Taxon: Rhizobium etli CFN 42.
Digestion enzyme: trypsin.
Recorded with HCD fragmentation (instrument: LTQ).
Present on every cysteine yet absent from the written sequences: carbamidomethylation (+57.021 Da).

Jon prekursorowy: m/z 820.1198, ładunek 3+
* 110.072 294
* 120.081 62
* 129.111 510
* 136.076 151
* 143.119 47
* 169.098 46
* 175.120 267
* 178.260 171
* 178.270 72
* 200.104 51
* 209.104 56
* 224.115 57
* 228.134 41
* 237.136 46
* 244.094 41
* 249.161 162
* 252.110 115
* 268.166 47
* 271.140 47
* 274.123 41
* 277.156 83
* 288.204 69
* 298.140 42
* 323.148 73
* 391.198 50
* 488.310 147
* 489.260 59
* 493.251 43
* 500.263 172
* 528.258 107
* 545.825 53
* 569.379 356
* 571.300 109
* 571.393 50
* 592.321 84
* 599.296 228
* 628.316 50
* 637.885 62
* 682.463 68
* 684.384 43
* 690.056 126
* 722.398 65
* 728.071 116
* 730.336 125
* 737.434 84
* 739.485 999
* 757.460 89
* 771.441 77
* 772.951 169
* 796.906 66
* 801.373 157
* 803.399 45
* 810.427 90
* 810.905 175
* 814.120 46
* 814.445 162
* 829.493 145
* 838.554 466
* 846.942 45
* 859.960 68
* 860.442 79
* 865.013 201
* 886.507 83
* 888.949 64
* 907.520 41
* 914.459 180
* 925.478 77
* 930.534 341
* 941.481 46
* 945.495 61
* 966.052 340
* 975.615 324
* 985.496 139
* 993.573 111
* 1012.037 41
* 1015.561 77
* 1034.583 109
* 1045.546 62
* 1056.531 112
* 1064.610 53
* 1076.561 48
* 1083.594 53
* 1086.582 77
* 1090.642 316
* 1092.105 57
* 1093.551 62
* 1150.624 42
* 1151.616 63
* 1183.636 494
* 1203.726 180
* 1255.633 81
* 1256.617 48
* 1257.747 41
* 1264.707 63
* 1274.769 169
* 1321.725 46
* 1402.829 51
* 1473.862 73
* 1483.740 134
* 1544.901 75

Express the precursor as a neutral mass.
(m/z − 1.00728) × 3 = 2457.338 Da.

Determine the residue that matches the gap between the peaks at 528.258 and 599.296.
Observed difference: 71.038. Matching residue: alanine (A). Residue mass: 71.037.

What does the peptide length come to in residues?
23 residues in total.

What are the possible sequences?
YLNHAMAIAAQALDHVGLPAIIR (prob. 99%)

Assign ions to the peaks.
175.120 is y1 | 288.204 is y2 | 569.379 is y5 | 682.463 is y6 | 739.485 is y7 | 838.554 is y8 | 975.615 is y9 | 488.310 is y9 2+ | 1090.642 is y10 | 545.825 is y10 2+ | 1203.726 is y11 | 1274.769 is y12 | 637.885 is y12 2+ | 1402.829 is y13 | 1473.862 is y14 | 737.434 is y14 2+ | 1544.901 is y15 | 772.951 is y15 2+ | 829.493 is y16 2+ | 865.013 is y17 2+ | 930.534 is y18 2+ | 966.052 is y19 2+ | 1034.583 is y20 2+ | 690.056 is y20 3+ | 728.071 is y21 3+ | 277.156 is b2 | 391.198 is b3 | 528.258 is b4 | 599.296 is b5 | 730.336 is b6 | 801.373 is b7 | 914.459 is b8 | 985.496 is b9 | 493.251 is b9 2+ | 1056.531 is b10 | 1255.633 is b12 | 628.316 is b12 2+ | 1483.740 is b14 | 810.905 is b15 2+ | 860.442 is b16 2+ | 888.949 is b17 2+ | 945.495 is b18 2+ | 1257.747 is y12-NH3 | 249.161 is a2 | 500.263 is a4 | 571.300 is a5 | 814.120 is precursor-H2O 3+ | 814.445 is precursor-NH3 3+ | 169.098 is int PA | 200.104 is int AQ | 209.104 is int HA | 224.115 is int NH-CO | 228.134 is int LN | 237.136 is int HV | 252.110 is int NH | 268.166 is int GLP | 271.140 is int AAQ | 274.123 is int AMA | 323.148 is int NHA | 110.072 is Imm-H | 136.076 is Imm-Y